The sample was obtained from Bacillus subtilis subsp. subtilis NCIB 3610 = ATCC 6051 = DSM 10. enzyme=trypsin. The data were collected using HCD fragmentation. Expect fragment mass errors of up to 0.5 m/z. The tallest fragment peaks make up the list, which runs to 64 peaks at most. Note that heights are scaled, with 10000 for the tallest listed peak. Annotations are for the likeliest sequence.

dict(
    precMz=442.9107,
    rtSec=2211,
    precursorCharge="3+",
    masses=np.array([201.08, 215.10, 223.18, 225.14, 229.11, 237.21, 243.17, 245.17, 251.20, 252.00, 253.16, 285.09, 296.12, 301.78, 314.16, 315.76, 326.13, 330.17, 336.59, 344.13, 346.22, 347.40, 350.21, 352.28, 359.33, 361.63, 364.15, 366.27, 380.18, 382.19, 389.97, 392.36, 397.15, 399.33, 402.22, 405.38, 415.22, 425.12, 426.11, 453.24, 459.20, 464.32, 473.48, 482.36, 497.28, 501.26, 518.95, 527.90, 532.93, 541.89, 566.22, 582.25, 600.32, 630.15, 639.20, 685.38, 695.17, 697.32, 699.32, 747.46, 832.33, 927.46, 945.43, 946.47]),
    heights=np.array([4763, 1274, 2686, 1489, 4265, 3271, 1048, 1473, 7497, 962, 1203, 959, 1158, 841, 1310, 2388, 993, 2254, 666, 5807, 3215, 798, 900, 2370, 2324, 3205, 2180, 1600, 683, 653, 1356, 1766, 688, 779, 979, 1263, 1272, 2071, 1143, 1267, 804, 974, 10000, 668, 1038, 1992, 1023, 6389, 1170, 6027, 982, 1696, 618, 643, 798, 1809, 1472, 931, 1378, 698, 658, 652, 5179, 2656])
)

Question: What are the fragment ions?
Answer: [(245.17, "y2 +IL"), (382.19, "y3 +H"), (497.28, "y4 +D"), (697.32, "y6 +SI"), (482.36, "y8++ +HE"), (364.15, "b3 +HLL"), (501.26, "b4 +H"), (630.15, "b5 +E"), (315.76, "b5++"), (359.33, "b6++ +S"), (945.43, "b8 +ID"), (473.48, "b8++"), (541.89, "b9++ +H"), (361.63, "b9+++"), (399.33, "b10+++ +I"), (346.22, "b3-H2O"), (350.21, "b6-H2O++"), (927.46, "b8-H2O"), (464.32, "b8-H2O++"), (532.93, "b9-H2O++"), (223.18, "a2"), (251.20, "b2 or b4++"), (946.47, "b8 isotope")]

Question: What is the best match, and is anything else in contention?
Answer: HLLHESIDHIL, 0.99

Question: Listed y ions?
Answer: y2, y3, y4, y6 and y8.